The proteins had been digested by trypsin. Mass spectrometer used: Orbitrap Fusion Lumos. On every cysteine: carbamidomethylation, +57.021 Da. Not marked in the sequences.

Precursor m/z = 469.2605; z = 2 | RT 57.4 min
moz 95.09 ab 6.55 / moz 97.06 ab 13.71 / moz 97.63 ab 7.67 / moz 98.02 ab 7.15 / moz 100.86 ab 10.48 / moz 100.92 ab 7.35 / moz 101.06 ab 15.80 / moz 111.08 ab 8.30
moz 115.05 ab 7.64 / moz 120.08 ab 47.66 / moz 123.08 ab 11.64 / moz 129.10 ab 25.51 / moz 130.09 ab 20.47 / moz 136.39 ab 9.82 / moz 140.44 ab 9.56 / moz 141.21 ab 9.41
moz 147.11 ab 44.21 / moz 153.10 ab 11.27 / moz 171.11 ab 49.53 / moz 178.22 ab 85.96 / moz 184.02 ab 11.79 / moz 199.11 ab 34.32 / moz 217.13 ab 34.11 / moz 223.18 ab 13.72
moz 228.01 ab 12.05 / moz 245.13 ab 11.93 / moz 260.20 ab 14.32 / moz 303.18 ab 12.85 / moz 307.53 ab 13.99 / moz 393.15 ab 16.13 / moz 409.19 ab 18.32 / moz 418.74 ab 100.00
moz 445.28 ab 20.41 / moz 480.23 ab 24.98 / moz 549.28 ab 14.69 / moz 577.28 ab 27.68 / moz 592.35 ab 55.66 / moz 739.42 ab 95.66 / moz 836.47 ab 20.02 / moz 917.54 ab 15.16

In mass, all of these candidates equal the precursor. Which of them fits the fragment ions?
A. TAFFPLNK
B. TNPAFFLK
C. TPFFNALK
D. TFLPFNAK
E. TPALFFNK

Candidate C. Matches among the b and y ions: 3 for A, 4 for B, 8 for C, 3 for D and 5 for E.

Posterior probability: 99%
Fragment ions: 418.74 -> y7 2+, 739.42 -> y6, 592.35 -> y5, 171.11 -> a2, 120.08 -> imm(F), 147.11 -> y1, 199.11 -> b2, 217.13 -> PF-CO internal, 577.28 -> PFFNA internal, 129.10 -> y1-H2O, 480.23 -> FFNA internal, 130.09 -> y1-NH3, 445.28 -> y4, 836.47 -> y7, 409.19 -> FFN internal, 260.20 -> y2, 245.13 -> PF internal